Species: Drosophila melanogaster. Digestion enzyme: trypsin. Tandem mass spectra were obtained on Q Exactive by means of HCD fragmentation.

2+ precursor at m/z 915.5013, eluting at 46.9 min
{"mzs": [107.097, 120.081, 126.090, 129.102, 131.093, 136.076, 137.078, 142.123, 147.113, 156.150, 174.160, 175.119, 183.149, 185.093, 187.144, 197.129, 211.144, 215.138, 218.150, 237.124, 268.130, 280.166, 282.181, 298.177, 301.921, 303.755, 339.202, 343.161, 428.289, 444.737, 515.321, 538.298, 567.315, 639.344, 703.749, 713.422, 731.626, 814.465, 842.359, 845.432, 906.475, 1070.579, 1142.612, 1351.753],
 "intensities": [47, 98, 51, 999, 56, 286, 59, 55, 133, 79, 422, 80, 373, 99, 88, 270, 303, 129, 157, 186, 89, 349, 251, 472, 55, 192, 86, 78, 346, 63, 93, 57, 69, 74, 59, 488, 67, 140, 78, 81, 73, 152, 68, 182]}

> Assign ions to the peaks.
129.102: y(1)-H2O
713.422: y(7)
298.177: b(3)-H2O
428.289: y(4)
136.076: imm Y
197.129: b(2)-H2O
282.181: int(PLA)
1351.753: y(14)
218.150: y(2)
1070.579: y(11)
814.465: y(8)
147.113: y(1)
215.138: b(2)
515.321: y(5)
187.144: a(2)
339.202: int(PLAG)
567.315: int(PTSPLA)
538.298: int(PLAGAQ)

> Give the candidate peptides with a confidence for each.
LTTYPLAGAQTPTSPLAK
Confidence: high, 99%

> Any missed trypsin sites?
The peptide contains none.

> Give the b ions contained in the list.
b2.

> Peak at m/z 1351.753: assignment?
m/z 1351.753 is identified as y(14), representing the last 14 residues (PLAGAQTPTSPLAK), charge 1+.